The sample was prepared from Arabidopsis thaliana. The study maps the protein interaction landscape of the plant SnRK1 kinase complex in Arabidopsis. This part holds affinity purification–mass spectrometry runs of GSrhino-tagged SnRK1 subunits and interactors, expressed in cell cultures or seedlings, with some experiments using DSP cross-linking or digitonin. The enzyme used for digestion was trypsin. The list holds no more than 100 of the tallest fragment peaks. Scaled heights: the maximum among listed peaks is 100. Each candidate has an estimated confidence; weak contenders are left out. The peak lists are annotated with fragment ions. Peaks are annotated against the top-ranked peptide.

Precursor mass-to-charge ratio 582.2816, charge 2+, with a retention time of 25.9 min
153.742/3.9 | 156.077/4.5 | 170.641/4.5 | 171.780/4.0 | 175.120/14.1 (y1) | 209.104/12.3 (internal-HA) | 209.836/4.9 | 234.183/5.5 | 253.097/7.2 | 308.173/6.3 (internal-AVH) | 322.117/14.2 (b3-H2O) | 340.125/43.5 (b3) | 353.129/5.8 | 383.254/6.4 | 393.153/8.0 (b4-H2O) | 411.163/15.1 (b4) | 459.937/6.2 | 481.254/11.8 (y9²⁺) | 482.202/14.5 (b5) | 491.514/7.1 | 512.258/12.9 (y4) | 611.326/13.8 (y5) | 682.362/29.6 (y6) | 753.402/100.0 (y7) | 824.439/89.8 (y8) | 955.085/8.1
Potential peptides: {"SDHAAAVHAER": 0.99}
Theoretical neutral mass: 1162.5479 Da; Cleavages seen: 7 of 10; Order not shown by the fragments: S1-D2, H8-E10